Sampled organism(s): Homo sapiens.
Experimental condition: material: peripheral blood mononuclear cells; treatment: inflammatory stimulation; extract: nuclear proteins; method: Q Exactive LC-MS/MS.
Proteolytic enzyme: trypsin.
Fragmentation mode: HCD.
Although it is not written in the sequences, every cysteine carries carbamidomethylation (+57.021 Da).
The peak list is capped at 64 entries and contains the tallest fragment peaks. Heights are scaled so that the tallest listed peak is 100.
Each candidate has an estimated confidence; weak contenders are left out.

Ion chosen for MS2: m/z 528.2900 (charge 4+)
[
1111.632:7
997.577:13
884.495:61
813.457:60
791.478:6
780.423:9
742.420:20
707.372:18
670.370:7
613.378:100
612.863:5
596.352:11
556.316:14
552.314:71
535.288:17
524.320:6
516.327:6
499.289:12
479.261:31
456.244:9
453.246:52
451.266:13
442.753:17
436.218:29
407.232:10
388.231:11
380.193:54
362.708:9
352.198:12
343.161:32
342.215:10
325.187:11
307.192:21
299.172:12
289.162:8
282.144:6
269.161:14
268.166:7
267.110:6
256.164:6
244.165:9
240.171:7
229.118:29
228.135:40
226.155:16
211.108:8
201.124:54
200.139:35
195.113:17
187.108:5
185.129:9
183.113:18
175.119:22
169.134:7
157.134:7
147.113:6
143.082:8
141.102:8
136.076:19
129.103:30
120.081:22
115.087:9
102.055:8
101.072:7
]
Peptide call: (ac)-MIASQVVDINLAAEPKVNR (very high)
Mass error: +2.7 ppm
Explained intensity: 40%
Backbone bonds with an ion: 11 of 18
Stretches of unproven order: M1-V7, D8-I9
Assignments:
ion	m/z
imm Q	101.072
imm E	102.055
y1	175.119
int(LAA)	256.164
y2	289.162
int(NLA)	299.172
y5²⁺	307.192
int(KVN)	342.215
int(DIN)	343.161
y6-H2O²⁺	362.708
y3	388.231
y7²⁺	407.232
y8²⁺	442.753
int(DINL)	456.244
y9²⁺	499.289
y4	516.327
y10²⁺	556.316
y5-NH3	596.352
y5	613.378
y12²⁺	670.370
y6	742.420
y7	813.457
y8	884.495
y9	997.577
y10	1111.632